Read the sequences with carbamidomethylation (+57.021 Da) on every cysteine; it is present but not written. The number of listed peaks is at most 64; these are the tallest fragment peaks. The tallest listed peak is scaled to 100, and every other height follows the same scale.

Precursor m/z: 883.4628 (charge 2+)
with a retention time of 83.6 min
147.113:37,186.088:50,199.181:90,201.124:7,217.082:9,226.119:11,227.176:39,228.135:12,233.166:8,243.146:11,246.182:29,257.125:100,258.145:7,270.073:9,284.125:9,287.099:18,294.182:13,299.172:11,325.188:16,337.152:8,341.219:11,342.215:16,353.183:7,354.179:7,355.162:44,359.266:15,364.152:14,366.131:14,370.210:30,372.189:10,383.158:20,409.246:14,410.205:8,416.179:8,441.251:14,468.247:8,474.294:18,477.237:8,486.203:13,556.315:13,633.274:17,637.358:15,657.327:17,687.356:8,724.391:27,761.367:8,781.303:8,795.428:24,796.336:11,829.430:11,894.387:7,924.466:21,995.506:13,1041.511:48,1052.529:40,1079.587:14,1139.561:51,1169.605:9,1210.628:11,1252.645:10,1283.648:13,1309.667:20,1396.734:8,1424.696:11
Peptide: ANALLNKPDAAMFYVK (prob. 90%)
Mods: none | Calculated mass: 1764.9233 Da | Intensity explained: 44% | From protein: Tetratricopeptide repeat protein (HMPREF0397_1026, D5RCU1) | Location: 103-118 | Species: Fusobacterium nucleatum | Measured neutral mass: 1764.911 Da
Explained peaks:
147.113:37 "y1",186.088:50 "b2",199.181:90 "?",201.124:7 "?",217.082:9 "?",226.119:11 "?",227.176:39 "?",228.135:12 "?",233.166:8 "?",243.146:11 "?",246.182:29 "y2",257.125:100 "b3",258.145:7 "?",270.073:9 "?",284.125:9 "internal-PDA",287.099:18 "?",294.182:13 "?",299.172:11 "internal-NAL",325.188:16 "?",337.152:8 "?",341.219:11 "internal-LLN",342.215:16 "a4",353.183:7 "b4-NH3",354.179:7 "?",355.162:44 "internal-PDAA",359.266:15 "?",364.152:14 "?",366.131:14 "?",370.210:30 "b4",372.189:10 "?",383.158:20 "?",409.246:14 "y3",410.205:8 "internal-FYV",416.179:8 "?",441.251:14 "?",468.247:8 "?",474.294:18 "?",477.237:8 "?",486.203:13 "internal-PDAAM",556.315:13 "y4",633.274:17 "internal-PDAAMF",637.358:15 "?",657.327:17 "?",687.356:8 "y5",724.391:27 "?",761.367:8 "?",781.303:8 "?",795.428:24 "?",796.336:11 "?",829.430:11 "y7",894.387:7 "?",924.466:21 "?",995.506:13 "?",1041.511:48 "y9",1052.529:40 "?",1079.587:14 "b11",1139.561:51 "?",1169.605:9 "y10",1210.628:11 "b12",1252.645:10 "?",1283.648:13 "y11",1309.667:20 "?",1396.734:8 "y12",1424.696:11 "?"

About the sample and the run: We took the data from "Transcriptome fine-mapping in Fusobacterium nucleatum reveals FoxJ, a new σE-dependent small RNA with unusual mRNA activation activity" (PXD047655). Species sampled: Fusobacterium nucleatum subsp. nucleatum ATCC 23726. The sample: strain: ATCC 23726; material: cells; genome: NZ_CP028109.1. Digestion enzyme: trypsin. Mass spectrometer: Orbitrap Fusion. Fragmentation method: HCD.